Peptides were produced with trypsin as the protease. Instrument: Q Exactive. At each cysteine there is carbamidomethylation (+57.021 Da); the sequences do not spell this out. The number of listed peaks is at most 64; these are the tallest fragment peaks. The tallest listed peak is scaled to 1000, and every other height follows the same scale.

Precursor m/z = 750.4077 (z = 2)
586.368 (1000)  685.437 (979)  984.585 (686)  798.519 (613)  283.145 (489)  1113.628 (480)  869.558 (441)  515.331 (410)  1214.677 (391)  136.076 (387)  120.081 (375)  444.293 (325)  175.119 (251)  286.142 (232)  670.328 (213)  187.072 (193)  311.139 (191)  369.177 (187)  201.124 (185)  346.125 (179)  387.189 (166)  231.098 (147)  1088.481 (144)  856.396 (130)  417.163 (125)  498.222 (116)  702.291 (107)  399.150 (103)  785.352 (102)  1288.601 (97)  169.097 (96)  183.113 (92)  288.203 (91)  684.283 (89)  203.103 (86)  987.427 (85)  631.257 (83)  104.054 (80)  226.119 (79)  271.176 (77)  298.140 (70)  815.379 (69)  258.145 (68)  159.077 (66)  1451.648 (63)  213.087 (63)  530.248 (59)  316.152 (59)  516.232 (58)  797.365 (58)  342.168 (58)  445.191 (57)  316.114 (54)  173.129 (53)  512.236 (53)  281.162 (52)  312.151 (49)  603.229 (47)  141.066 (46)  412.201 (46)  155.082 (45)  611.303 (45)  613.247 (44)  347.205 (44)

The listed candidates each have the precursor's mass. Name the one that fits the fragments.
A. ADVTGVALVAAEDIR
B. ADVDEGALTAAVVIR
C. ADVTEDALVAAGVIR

Choice C, ADVTEDALVAAGVIR. The b and y ion matches total 7 for A, 5 for B and 18 for C.

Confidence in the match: almost certain, 99%
Interpreted peaks: y1 +R = 175.119; y2 +I = 288.203; y4 +GV = 444.293; y5 +A = 515.331; y6 +A = 586.368; y7 +V = 685.437; y8 +L = 798.519; y9 +A = 869.558; y10 +D = 984.585; y11 +E = 1113.628; y12 +T = 1214.677; b2 +AD = 187.072; b3 +V = 286.142; b4 +T = 387.189; b5 +E = 516.232; b6 +D = 631.257; b7 +A = 702.291; b8 +L = 815.379; y2-NH3 = 271.176; b4-H2O = 369.177; b5-H2O = 498.222; b6-H2O = 613.247; b7-H2O = 684.283; b8-H2O = 797.365; a2 = 159.077; a3 = 258.145; int(VT-CO) = 173.129; int(VT-H2O) = 183.113; int(VT) = 201.124; int(TE-CO) = 203.103; int(TE-H2O) = 213.087; int(TE) = 231.098; int(DVT-H2O) = 298.140; int(EDA) = 316.114; int(DVT) = 316.152; int(TED) = 346.125; int(TEDA) = 417.163; int(DVTE) = 445.191